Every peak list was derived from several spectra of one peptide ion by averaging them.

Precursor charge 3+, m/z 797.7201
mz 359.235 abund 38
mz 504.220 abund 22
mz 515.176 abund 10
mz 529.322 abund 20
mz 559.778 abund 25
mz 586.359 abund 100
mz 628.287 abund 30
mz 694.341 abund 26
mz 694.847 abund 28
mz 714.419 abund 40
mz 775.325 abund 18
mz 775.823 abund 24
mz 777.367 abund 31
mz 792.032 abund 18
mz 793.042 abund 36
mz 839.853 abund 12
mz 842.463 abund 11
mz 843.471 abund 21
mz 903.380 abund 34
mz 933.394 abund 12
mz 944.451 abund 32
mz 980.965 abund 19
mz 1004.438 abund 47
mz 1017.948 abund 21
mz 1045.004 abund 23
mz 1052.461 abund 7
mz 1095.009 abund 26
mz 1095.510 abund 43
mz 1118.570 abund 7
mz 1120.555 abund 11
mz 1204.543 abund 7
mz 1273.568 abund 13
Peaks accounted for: 359.235 y3 | 504.220 b5 | 559.778 y10^2+ | 586.359 y6 | 628.287 b13-H2O^2+ | 694.341 y13^2+ | 694.847 y13^2+ isotope | 714.419 y7 | 775.325 b15^2+ | 775.823 b15^2+ isotope | 792.032 p-NH3^3+ | 842.463 y8 | 903.380 b17^2+ | 933.394 b9 | 944.451 y18^2+ | 1004.438 b10 | 1052.461 b21^2+ | 1095.009 y21^2+ | 1095.510 y21^2+ isotope | 1273.568 b13
Top candidate: TTTEAADKDAPTAEM(+15.99)QQGGIAIR
Probability: 90%
Calculated mass: 2390.1384 Da; Bond coverage: 10 of 22

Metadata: In terms of species, the sample is from Zea mays. Spectra were acquired by CID fragmentation.